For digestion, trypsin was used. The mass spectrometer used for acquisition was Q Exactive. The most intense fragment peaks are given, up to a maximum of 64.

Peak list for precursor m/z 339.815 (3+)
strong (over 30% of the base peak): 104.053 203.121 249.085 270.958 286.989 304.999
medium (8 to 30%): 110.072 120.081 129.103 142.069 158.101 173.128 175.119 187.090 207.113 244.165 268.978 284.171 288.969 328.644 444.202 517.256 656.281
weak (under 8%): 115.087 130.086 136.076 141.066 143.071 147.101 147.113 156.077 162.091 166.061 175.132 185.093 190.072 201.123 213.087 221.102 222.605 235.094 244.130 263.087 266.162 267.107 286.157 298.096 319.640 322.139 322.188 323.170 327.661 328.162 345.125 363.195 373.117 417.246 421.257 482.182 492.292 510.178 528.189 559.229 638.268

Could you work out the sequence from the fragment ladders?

Since the precursor at m/z 339.815 has charge 3+, its neutral mass is 1016.423 Da.

y-ion ladder, read starting at the C-terminus, from H2O plus a proton (19.018):
y1 147.113: +128.095 = K
y2 284.171: +137.058 = H
y3 444.202: +160.031 = C(+57.02)
y4 559.229: +115.027 = D
y5 656.281: +97.052 = P
The whole peptide (MH+) lies 361.15 above the last y ion, matching residues not identified by this step

Result: <361.15>PDC(+57.02)HK, incomplete where a mass is shown.

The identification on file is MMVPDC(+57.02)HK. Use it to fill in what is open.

MMV accounts for the 361.15 gap (calc. 361.149).
Peptide mass: 1016.424 Da (calculated).

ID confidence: very strong, 99%
Fragment annotation:
mz,ion
104.053,M immonium
110.072,H immonium
129.103,y1-18
130.086,y1-17
147.113,y1
222.605,y3^2
235.094,a2
263.087,b2
266.162,y2-18
284.171,y2
319.640,y5-18^2
328.644,y5^2
373.117,internal PDC(+57.02)
444.202,y3
510.178,internal PDC(+57.02)H
559.229,y4
638.268,y5-18
656.281,y5